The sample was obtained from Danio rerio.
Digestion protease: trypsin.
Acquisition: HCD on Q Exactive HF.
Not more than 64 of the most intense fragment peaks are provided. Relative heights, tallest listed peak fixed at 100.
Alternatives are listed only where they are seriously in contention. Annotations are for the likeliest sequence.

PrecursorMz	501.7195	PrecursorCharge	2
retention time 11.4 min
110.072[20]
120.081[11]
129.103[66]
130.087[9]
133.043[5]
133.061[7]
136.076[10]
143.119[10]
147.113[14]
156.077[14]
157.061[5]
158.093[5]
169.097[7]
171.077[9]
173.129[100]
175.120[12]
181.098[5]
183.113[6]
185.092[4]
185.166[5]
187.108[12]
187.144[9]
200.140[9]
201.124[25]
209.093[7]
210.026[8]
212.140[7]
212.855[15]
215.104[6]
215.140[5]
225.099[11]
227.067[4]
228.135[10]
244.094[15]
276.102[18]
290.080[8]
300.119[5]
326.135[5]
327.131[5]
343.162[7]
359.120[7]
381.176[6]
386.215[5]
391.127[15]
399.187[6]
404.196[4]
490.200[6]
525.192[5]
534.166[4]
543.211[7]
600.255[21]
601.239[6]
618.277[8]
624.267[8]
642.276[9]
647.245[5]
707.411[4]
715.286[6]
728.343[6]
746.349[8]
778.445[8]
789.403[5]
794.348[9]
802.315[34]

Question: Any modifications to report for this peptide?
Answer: Yes. Present: carbamidomethylation on C6.

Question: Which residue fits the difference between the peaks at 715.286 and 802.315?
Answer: Measured gap 87.029 versus residue mass 87.032: a match to serine (S).

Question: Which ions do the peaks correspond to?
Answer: 110.072 [Imm-H], 133.043 [Imm-C(cam)], 156.077 [y1+], 173.129 [a2+], 183.113 [b2-H2O+], 201.124 [b2+], 600.255 [y5+], 715.286 [y6+], 802.315 [y7+]

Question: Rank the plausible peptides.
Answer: SISDGC(+57.02)NIH
Probability: 0.98

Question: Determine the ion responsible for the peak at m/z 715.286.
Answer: mz=715.286; ion=y6+; description=the last 6 residues (DGCNIH), charge 1+

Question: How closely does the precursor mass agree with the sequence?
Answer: The error is +0.8 ppm relative to the theoretical m/z of 501.7191.